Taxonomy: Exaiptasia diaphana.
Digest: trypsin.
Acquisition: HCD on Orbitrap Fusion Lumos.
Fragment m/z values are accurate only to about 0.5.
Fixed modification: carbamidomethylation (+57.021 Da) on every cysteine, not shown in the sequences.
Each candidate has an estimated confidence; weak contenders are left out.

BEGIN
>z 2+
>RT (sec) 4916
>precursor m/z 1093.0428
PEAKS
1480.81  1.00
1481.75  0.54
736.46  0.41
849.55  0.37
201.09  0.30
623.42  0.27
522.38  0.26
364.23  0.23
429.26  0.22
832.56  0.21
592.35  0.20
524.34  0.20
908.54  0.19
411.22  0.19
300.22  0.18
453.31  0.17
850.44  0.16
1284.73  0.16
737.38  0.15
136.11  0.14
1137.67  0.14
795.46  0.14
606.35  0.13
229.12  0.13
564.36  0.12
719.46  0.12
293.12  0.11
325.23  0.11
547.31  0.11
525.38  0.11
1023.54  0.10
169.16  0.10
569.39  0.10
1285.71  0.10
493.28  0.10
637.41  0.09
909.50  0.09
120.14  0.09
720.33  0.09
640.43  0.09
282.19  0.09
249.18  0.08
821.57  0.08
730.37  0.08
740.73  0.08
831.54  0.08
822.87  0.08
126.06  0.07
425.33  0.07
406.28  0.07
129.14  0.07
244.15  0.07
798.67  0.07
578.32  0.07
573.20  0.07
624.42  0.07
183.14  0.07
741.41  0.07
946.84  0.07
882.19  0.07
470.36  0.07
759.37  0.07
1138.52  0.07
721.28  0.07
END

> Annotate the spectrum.
- y13, 1480.81
- y13 isotope, 1481.75
- a2, 201.09
- y4, 522.38
- b4, 429.26
- b5, 592.35
- y8, 908.54
- b4-H2O, 411.22
- b3, 300.22
- y11, 1284.73
- immonium Y, 136.11
- y10, 1137.67
- y7, 795.46
- b2, 229.12
- a5, 564.36
- y9, 1023.54
- y10++, 569.39
- y11 isotope, 1285.71
- y5, 637.41
- y8 isotope, 909.50
- immonium F, 120.14
- b3-H2O, 282.19
- y10 isotope, 1138.52

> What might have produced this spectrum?
#1 EVAEYIPVFNDIASDFVTR [99%]

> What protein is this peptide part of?
Cholesterol side-chain cleavage enzyme, mitochondrial (A0A913Y807), residues 159 to 177.

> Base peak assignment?
The ion at m/z 1480.81 is y13, corresponding to the last 13 residues (PVFNDIASDFVTR), charge 1+.

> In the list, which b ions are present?
b2, b3, b4 and b5.

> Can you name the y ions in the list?
y4, y5, y7, y8, y9, y10, y11 and y13.